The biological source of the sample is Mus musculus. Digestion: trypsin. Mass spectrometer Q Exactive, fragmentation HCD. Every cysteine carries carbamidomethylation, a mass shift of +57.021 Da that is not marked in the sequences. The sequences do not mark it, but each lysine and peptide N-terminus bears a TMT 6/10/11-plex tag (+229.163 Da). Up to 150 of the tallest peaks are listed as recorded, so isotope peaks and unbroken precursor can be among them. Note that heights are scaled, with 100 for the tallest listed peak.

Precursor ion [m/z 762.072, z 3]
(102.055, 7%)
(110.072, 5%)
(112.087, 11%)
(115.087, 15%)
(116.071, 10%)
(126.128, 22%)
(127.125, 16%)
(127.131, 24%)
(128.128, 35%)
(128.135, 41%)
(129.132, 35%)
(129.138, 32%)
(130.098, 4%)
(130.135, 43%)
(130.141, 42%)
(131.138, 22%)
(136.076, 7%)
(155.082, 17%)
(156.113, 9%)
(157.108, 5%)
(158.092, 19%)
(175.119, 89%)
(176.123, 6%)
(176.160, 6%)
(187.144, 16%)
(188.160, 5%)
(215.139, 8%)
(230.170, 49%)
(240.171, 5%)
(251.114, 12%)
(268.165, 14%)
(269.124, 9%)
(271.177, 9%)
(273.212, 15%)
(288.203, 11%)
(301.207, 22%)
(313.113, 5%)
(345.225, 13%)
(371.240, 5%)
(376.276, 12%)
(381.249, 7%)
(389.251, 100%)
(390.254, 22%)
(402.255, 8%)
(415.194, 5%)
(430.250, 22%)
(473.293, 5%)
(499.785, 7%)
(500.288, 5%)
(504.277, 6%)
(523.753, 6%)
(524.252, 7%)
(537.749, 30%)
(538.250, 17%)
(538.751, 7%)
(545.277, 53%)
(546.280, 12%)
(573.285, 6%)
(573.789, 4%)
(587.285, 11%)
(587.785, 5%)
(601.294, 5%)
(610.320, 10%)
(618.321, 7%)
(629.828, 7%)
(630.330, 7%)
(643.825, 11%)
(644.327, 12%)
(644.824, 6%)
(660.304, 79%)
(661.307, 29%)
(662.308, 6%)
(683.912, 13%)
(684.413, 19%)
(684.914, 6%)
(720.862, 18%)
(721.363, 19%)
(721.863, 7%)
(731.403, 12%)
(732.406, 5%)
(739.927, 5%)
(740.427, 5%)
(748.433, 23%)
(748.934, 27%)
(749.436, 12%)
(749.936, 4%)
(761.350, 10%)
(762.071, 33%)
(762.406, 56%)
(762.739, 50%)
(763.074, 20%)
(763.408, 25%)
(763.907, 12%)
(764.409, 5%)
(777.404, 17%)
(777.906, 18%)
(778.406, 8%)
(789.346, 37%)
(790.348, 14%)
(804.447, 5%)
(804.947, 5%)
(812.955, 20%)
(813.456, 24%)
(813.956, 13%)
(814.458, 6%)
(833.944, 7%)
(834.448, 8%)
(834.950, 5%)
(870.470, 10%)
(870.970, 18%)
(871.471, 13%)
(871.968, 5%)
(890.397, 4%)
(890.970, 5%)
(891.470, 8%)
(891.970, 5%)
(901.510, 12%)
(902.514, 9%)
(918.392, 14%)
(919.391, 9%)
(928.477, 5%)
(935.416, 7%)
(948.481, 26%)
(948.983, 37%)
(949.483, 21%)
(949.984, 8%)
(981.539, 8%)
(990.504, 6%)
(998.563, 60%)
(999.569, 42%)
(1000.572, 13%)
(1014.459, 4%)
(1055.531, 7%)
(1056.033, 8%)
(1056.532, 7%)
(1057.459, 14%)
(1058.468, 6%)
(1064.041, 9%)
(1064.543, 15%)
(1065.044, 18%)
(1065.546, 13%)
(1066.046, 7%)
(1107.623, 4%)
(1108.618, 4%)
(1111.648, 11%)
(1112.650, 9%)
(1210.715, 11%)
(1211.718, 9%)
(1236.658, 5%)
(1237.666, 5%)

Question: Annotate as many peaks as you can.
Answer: 389.25 = y(3); 175.12 = y(1); 660.30 = b(4); 998.56 = y(9); 762.41 = parent+++ 13C; 545.28 = b(3); 762.74 = parent+++ 13C2; 230.17 = cleaved tag; 130.14 = reporter ion; 130.14 = reporter ion; 999.57 = y(9) 13C; 128.14 = reporter ion; 948.98 = b(15)++ 13C; 789.35 = b(5); 129.13 = reporter ion; 128.13 = reporter ion; 762.07 = parent+++; 129.14 = reporter ion; 537.75 = b(7)++; 661.31 = b(4) 13C; 748.93 = y(13)++ 13C; 948.48 = b(15)++; 127.13 = reporter ion; 813.46 = y(14)++ 13C; 748.43 = y(13)++; 390.25 = y(3) 13C; 430.25 = b(2); 126.13 = reporter ion; 131.14 = reporter ion; 301.21 = b(1); 949.48 = b(15)++ 13C2; 812.96 = y(14)++; 763.07 = parent+++ 13C3; 721.36 = b(11)++ 13C; 684.41 = y(12)++ 13C; 158.09 = y(1)-NH3; 720.86 = b(11)++; 777.91 = b(12)++ 13C; 870.97 = y(15)++ 13C; 538.25 = b(7)++ 13C; 777.40 = b(12)++; 155.08 = internal PG; 127.13 = reporter ion; 187.14 = internal TL-CO; 273.21 = a(1); 268.17 = internal LPG; 790.35 = b(5) 13C; 1057.46 = b(7)-NH3; 918.39 = b(6); 683.91 = y(12)++; 813.96 = y(14)++ 13C2; 1000.57 = y(9) 13C2; 871.47 = y(15)++ 13C2; 749.44 = y(13)++ 13C2; 546.28 = b(3) 13C; 644.33 = b(9)++ 13C; 901.51 = y(8); 731.40 = y(6); 643.83 = b(9)++; 587.29 = b(8)++; 1111.65 = y(10); 112.09 = immonium R-NH3; 288.20 = y(2); 1210.72 = y(11); 870.47 = y(15)++; 610.32 = internal PGILND; 761.35 = a(5); 1211.72 = y(11) 13C; 919.39 = b(6) 13C; 902.51 = y(8) 13C; 271.18 = y(2)-NH3; 1112.65 = y(10) 13C; 891.47 = b(14)++ 13C; 949.98 = b(15)++ 13C3; 981.54 = y(9)-NH3; 215.14 = internal TL; 834.45 = b(13)++ 13C; 778.41 = b(12)++ 13C2; 402.26 = a(2); 499.79 = y(9)++; 538.75 = b(7)++ 13C2; 618.32 = y(5); 833.94 = b(13)++; 721.86 = b(11)++ 13C2; 102.06 = immonium E; 381.25 = internal LPGI; 1058.47 = b(7)-NH3 13C; 684.91 = y(12)++ 13C2; 176.12 = y(1) 13C; 504.28 = y(4); 662.31 = b(4) 13C2; 644.82 = b(9)++ 13C2; 814.46 = y(14)++ 13C3; 601.29 = y(5)-NH3; 834.95 = b(13)++ 13C2; 500.29 = y(9)++ 13C; 371.24 = y(3)-H2O; 890.97 = b(14)++; 891.97 = b(14)++ 13C2; 157.11 = y(1)-H2O; 804.95 = y(14)-NH3++ 13C; 732.41 = y(6) 13C; 587.79 = b(8)++ 13C; 804.45 = y(14)-NH3++; 871.97 = y(15)++ 13C3; 415.19 = internal EER; 890.40 = a(6); 749.94 = y(13)++ 13C3

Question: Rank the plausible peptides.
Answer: AEDDEERVLPGILNDTLR
Confidence: very strong

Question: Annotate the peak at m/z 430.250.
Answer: Ion: b(2). m/z: 430.250. Corresponds to the first 2 residues (AE), charge 1+.

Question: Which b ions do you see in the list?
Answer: b1, b2, b3, b4, b5, b6, b7, b8, b9, b11, b12, b13, b14 and b15.

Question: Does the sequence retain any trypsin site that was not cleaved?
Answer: Missed cleavages: 1; C-terminal to R7.

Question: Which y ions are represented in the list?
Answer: y1, y2, y3, y4, y5, y6, y8, y9, y10, y11, y12, y13, y14 and y15.